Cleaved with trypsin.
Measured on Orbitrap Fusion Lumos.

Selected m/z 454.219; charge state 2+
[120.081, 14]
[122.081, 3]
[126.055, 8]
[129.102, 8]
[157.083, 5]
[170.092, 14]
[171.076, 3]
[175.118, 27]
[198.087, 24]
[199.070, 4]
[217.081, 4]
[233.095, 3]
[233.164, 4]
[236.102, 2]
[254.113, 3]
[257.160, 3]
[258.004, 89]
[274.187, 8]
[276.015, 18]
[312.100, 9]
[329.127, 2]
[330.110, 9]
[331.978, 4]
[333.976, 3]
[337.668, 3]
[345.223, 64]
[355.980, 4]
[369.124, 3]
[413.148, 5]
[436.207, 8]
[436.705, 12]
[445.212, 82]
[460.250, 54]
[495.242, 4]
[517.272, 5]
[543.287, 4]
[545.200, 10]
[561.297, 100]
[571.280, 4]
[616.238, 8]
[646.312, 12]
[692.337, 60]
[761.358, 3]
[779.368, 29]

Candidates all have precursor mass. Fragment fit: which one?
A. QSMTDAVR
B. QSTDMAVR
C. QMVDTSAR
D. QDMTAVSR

A, i.e. QSMTDAVR. Count of matched b and y ions: 7 for A, 5 for B, 2 for C and 2 for D.

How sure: secure, 99%
Assigned peaks:
- y1, 175.118
- y2, 274.187
- y3, 345.223
- y4, 460.250
- y5, 561.297
- y6, 692.337
- y7, 779.368
- y2-NH3, 257.160
- y5-H2O, 543.287
- y6-H2O^2, 337.668
- y7-H2O, 761.358
- b2-H2O, 198.087
- b2-NH3, 199.070
- b3-H2O, 329.127
- b3-NH3, 330.110
- b5-H2O, 545.200
- b6-H2O, 616.238
- precursor-H2O^2, 445.212
- int TD, 217.081
- int MT, 233.095